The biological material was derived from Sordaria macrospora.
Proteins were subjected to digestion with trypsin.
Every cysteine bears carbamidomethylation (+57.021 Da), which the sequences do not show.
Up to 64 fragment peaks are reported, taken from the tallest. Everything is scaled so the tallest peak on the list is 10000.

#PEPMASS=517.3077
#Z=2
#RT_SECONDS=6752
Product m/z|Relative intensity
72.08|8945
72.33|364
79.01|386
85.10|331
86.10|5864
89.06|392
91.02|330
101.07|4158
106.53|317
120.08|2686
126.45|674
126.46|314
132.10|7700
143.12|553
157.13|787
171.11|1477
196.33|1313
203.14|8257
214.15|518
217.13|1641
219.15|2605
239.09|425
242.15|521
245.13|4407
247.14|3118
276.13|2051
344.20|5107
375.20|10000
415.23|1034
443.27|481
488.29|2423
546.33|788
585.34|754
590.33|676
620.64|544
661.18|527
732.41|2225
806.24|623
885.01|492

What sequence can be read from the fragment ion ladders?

Precursor m/z 517.3077 at 2+ works out to 1032.601 Da neutral mass.

y ladder from the C-terminus, baseline water + proton = 19.018:
y1 132.10: +113.08 = L/I
y2 203.14: +71.04 = A
y ion 546.33: +343.19 = unidentified residues
Delta (MH+ - last y): 487.28 = unidentified residues

Take a proton (1.007) as the start and read the b series from the N-terminus:
b2 247.14: +246.13 = a gap that may be F + V (this step gives no order)
b3 375.20: +128.06 = Q
b4 488.29: +113.09 = L/I
b5 585.34: +97.05 = P
b6 732.41: +147.07 = F
MH+ less water exceeds the last b ion by 283.19, corresponding to unidentified residues

b 732.41 plus y 203.14 differs from the neutral mass plus two protons by 99.07 = V

That gives [246.13 Da]QLPFVAL; these steps do not settle the rest. L stands for leucine or isoleucine, which have the same mass.

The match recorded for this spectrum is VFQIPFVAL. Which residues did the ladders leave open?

246.13 = VF (calculated 246.137)
Total: 1032.601 Da calculated, 1032.601 Da from the precursor.

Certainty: confident, 99%
What each peak is:
* 72.08 = imm. V
* 86.10 = imm. L/I
* 101.07 = imm. Q
* 120.08 = imm. F
* 132.10 = y1
* 143.12 = VA-CO internal
* 171.11 = VA internal
* 203.14 = y2
* 214.15 = QI-CO internal
* 217.13 = PF-CO internal
* 219.15 = a2
* 242.15 = QI internal
* 245.13 = PF internal
* 247.14 = b2
* 276.13 = FQ internal
* 344.20 = PFV internal
* 375.20 = b3
* 415.23 = PFVA internal
* 488.29 = b4
* 546.33 = y5
* 585.34 = b5
* 732.41 = b6